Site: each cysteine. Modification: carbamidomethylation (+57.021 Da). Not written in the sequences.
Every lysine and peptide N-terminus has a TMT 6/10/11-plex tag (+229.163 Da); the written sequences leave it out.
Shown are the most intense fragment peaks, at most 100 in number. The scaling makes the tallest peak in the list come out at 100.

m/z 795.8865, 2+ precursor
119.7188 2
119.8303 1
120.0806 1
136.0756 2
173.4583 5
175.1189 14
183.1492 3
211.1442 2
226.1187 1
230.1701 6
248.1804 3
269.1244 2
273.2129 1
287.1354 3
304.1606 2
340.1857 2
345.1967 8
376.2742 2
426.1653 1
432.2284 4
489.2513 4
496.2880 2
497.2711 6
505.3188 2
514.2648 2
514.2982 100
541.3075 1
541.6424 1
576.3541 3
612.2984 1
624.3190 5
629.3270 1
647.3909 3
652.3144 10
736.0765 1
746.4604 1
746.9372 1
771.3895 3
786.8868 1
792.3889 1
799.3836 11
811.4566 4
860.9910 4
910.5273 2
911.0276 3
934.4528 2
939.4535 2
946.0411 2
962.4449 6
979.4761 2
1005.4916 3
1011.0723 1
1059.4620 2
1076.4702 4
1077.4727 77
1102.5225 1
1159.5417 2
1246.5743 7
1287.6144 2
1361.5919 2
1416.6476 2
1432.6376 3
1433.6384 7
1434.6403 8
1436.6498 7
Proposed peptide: DSGYFYDPIER (confident)
Calculated monoisotopic mass: 1589.7565 Da
Precursor error: +1.2 ppm
Protein's organism: Homo sapiens
Residues whose order the peaks leave open: P8-I9
Peak identities: [(120.0806, "Imm-F"), (136.0756, "Imm-Y"), (175.1189, "y_1"), (183.1492, "int(PI-CO)"), (211.1442, "int(PI)"), (230.1701, "whole tag"), (287.1354, "y_2-NH3"), (304.1606, "y_2"), (340.1857, "int(PIE)"), (345.1967, "b_1"), (426.1653, "int(FYD)"), (432.2284, "b_2"), (489.2513, "b_3"), (496.2880, "y_4-H2O"), (497.2711, "y_4-NH3"), (514.2982, "y_4"), (612.2984, "y_5-NH3"), (624.3190, "a_4"), (629.3270, "y_5"), (652.3144, "b_4"), (771.3895, "a_5"), (786.8868, "parent-H2O^2"), (792.3889, "y_6"), (799.3836, "b_5"), (934.4528, "a_6"), (939.4535, "y_7"), (962.4449, "b_6"), (1059.4620, "b_7-H2O"), (1077.4727, "b_7"), (1102.5225, "y_8"), (1159.5417, "y_9"), (1246.5743, "y_10"), (1287.6144, "b_9"), (1416.6476, "b_10")]

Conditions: Species of origin: Homo sapiens. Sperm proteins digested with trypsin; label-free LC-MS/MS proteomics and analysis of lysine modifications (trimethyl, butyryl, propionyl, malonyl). Enzyme: trypsin. Acquisition: HCD on Orbitrap Fusion.